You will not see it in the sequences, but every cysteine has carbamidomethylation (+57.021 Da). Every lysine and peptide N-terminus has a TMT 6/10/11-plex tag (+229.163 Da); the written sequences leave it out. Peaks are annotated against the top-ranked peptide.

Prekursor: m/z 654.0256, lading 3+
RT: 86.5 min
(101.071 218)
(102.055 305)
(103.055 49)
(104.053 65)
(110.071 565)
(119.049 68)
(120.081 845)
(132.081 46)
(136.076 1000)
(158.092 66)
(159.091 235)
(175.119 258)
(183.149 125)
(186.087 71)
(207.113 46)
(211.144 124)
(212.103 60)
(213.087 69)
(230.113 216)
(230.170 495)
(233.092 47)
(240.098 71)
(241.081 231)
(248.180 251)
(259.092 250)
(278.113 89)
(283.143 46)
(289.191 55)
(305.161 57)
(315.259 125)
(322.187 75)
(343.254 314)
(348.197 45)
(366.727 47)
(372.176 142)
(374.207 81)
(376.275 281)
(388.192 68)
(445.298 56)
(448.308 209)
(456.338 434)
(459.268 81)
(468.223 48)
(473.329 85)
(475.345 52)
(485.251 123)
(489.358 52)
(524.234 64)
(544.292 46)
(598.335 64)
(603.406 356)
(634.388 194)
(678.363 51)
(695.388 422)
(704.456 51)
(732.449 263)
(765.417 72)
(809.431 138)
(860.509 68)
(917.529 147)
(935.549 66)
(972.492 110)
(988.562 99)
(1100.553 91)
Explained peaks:
mz,ion
175.119,y1
322.187,y2
485.251,y3
598.335,y4
695.388,y5
348.197,y5²⁺
809.431,y6
972.492,y7
1100.553,y9
343.254,b1
456.338,b2
603.406,b3
732.449,b4
860.509,b5
917.529,b6
988.562,b7
158.092,y1-NH3
305.161,y2-NH3
468.223,y3-NH3
678.363,y5-NH3
315.259,a1
704.456,a4
183.149,PL-CO internal
186.087,QG internal
211.144,PL internal
212.103,NP internal
278.113,YN internal
374.207,PLY internal
101.071,immonium Q
102.055,immonium E
120.081,immonium F
136.076,immonium Y
230.170,whole tag
Plausible peptides:
* ILFEQGAYNPLYFR - 0.99
PTMs: only the fixed ones | Chemical formula: C92[13C]4H139N20[15N]O23 | Calculated monoisotopic mass: 1959.0457 Da | Mass error: +4.7 ppm | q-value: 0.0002 | Stretches of unproven order: none

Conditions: Proteins were subjected to digestion with trypsin. Measured on Q Exactive (HCD).